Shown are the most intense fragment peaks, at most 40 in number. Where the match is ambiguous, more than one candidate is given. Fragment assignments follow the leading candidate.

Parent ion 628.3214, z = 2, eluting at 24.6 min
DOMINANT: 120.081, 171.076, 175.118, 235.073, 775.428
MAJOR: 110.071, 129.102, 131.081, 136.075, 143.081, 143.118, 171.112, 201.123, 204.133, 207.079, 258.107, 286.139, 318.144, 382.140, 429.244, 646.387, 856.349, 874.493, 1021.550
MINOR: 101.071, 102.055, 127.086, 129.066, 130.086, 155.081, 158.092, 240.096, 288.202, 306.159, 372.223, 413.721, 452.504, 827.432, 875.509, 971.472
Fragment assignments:
175.118	y1 +R
288.202	y2 +L
646.387	y6
775.428	y7 +E
874.493	y8 +V
1021.550	y9 +F
235.073	b2 +M(ox)S
382.140	b3 +F
158.092	y1-NH3
429.244	y8-NH3 2+
171.076	b2-CH4SO
318.144	b3-CH4SO
207.079	a2
143.118	AV-CO internal
171.112	AV internal
102.055	imm(E)
120.081	imm(F)
Plausible peptides:
* M(ox)SFVESTAVLR | 99%
Theoretical neutral mass: 1254.6278 Da
Bonds covered: 6 of 10
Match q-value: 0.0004
Order not fixed by the main ion series: M1-S2, S6-V9

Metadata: Taxon: Homo sapiens. The sample: material: normal palmar fascia explant tissue; clinical group: normal (carpal tunnel surgery control). The sample was digested using trypsin. The measurements were made on Q Exactive.